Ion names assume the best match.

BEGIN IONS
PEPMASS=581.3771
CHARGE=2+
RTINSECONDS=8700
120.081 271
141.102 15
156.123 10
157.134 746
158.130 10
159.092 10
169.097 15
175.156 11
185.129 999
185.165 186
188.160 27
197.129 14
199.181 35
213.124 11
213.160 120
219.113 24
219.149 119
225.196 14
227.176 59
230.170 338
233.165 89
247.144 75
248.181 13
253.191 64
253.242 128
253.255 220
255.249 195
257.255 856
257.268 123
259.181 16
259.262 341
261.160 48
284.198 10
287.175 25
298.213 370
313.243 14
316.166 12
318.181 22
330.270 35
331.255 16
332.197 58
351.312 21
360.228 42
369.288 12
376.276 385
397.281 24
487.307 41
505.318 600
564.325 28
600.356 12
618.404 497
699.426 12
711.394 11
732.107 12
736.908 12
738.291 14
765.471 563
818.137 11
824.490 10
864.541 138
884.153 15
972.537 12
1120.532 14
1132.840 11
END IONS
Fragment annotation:
imm. F	120.081
a2	157.134
b2	185.129
int LV-CO	185.165
int LL-CO	199.181
int LV	213.160
int VF-CO	219.149
int LL	227.176
tag ion	230.170
int FL-CO	233.165
int VF	247.144
int FL	261.160
b3	298.213
int LVF	360.228
a4	369.288
y1	376.276
b4	397.281
y2-H2O	487.307
y2	505.318
y3	618.404
y4	765.471
y5	864.541
Leading candidate: ALLVFLEK[TMT6plex]
Confidence: very high
Alternatives: n/a
Modifications: a TMT 6/10/11-plex tag on K8; Chemical formula: C54[13C]4H97N10[15N]O13; Monoisotopic mass: 1160.7372 Da; Error: +2.1 ppm; Cleavages seen: 6 of 7; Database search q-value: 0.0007; Protein's organism: Mytilus galloprovincialis; Observed mass: 1160.740 Da; Order not fixed by the main ion series: A1-L2

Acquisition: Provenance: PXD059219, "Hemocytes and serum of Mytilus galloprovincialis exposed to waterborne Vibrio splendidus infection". Sample organism: Mytilus galloprovincialis. Conditions of this sample: run type: fraction series; material: hemocytes; tmt mix: 5 control and 5 Vibrio splendidus infected pools; fraction: high pH fraction 6. The digest was prepared with trypsin. Tandem mass spectra were obtained on LTQ Orbitrap Elite.